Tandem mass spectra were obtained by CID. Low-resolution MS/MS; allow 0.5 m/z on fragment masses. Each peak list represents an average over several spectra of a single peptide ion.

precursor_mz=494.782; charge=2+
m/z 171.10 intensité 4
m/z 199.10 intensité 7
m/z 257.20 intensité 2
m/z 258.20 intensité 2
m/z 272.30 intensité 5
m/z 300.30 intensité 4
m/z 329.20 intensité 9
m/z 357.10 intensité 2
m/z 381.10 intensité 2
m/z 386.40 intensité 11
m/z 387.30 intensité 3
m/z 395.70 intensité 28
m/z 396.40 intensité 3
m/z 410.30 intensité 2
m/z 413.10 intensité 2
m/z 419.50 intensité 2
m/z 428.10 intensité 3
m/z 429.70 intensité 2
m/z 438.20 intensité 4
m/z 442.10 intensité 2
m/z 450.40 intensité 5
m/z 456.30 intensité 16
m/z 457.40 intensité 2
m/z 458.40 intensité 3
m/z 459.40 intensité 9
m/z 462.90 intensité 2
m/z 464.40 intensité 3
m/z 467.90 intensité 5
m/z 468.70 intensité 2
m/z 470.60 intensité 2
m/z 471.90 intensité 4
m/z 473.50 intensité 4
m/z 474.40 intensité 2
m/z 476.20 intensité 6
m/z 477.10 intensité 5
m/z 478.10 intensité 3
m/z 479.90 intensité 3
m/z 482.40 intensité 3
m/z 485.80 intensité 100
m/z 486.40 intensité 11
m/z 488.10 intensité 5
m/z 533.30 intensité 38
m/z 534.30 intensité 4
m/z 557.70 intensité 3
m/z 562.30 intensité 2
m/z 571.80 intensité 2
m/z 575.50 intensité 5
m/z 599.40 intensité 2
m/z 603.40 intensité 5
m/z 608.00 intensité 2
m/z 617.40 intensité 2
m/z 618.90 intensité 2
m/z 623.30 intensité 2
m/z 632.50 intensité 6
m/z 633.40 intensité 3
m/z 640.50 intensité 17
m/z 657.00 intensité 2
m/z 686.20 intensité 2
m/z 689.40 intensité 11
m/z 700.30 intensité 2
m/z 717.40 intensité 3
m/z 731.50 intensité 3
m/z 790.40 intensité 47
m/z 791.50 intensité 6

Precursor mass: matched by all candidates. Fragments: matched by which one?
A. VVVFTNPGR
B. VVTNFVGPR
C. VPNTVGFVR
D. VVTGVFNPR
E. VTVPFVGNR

Chosen: D (VVTGVFNPR). Matches (b and y ions) = 5 for A, 10 for B, 2 for C, 13 for D and 3 for E.

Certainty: high
Ions assigned: [(386.40, "y3"), (533.30, "y4"), (632.50, "y5"), (689.40, "y6"), (790.40, "y7"), (395.70, "y7++"), (199.10, "b2"), (300.30, "b3"), (357.10, "b4"), (456.30, "b5"), (603.40, "b6"), (717.40, "b7"), (171.10, "a2"), (329.20, "a4"), (485.80, "p-H2O++"), (387.30, "y3 isotope"), (457.40, "b5 isotope"), (534.30, "y4 isotope"), (791.50, "y7 isotope")]